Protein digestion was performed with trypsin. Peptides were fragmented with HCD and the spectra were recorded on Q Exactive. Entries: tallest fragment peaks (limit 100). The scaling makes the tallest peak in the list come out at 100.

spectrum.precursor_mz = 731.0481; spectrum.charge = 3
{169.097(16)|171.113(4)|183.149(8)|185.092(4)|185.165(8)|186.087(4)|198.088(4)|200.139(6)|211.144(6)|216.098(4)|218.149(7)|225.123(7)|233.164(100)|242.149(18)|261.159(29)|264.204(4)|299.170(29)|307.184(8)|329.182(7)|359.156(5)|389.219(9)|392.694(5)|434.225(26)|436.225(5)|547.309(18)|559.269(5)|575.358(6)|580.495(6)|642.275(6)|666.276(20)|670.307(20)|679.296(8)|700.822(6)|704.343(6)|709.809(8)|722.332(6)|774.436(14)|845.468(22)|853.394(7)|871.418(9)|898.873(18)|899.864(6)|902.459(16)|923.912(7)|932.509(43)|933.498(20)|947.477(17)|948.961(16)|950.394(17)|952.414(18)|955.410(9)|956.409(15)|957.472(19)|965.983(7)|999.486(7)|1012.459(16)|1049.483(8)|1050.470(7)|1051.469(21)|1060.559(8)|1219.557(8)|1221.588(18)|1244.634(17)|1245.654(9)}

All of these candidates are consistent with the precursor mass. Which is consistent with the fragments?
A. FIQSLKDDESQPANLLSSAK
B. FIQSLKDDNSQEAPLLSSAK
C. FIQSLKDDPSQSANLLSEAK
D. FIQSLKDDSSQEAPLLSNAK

FIQSLKDDPSQSANLLSEAK, choice C. b and y ions with a match: 6 for A, 6 for B, 12 for C and 6 for D.

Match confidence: firm, 99%
Annotated peaks: 185.092 (int. PS), 186.087 (int. AN), 198.088 (int. QS-H2O), 200.139 (y2-H2O), 216.098 (int. QS), 218.149 (y2), 233.164 (a2), 242.149 (int. IQ), 261.159 (b2), 299.170 (int. ANL), 329.182 (y3-H2O), 359.156 (int. KDD), 389.219 (b3), 434.225 (y4), 547.309 (y5), 774.436 (y7), 845.468 (y8), 932.509 (y9), 947.477 (b8), 957.472 (y18-NH3^2), 965.983 (y18^2), 1060.559 (y10), 1244.634 (y12)